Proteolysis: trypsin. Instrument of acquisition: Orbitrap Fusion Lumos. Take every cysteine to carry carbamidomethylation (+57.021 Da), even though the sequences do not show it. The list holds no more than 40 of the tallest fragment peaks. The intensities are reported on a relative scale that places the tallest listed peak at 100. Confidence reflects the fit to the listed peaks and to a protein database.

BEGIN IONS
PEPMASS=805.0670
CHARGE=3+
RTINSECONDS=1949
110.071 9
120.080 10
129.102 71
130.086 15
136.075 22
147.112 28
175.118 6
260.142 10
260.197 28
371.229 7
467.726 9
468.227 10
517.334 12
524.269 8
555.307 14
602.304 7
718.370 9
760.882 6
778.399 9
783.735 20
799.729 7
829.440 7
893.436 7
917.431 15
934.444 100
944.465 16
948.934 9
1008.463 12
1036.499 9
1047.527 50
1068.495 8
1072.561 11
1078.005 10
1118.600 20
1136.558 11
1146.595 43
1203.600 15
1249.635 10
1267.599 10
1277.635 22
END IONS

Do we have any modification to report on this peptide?
Yes, as follows: oxidation on M14.

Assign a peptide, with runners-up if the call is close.
RPGLMYTDLVMKDM[Oxidation]NDKEIK, probability 0.99

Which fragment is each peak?
147.11 is y1, 260.20 is y2, 517.33 is y4, 893.44 is y7, 1008.46 is y8, 1136.56 is y9, 1267.60 is y10, 555.31 is b5, 718.37 is b6, 934.44 is b8, 467.73 is b8^2, 1047.53 is b9, 524.27 is b9^2, 1146.60 is b10, 1277.64 is b11, 760.88 is b13^2, 948.93 is b16^2, 129.10 is y1-H2O, 130.09 is y1-NH3, 371.23 is y3-H2O, 829.44 is y7-CH4SO, 944.47 is y8-CH4SO, 1072.56 is y9-CH4SO, 1203.60 is y10-CH4SO, 1068.50 is b18-H2O^2, 1118.60 is a10, 1249.64 is a11, 783.74 is precursor-CH4SO^3, 260.14 is internal MK, 136.08 is Y immonium, 468.23 is b8^2 13C

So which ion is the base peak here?
That peak, m/z 934.444, is b8: the first 8 residues (RPGLMYTD), charge 1+.

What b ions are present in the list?
b5, b6, b8, b9, b10, b11, b13 and b16.

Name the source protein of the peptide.
Thioredoxin (CTM62_03315, A0A2D3L5P3), residues 141 to 160; it is shared, with other genes numbering 12.

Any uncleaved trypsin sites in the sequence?
Missed cleavages: 2; C-terminal to K12 and K17.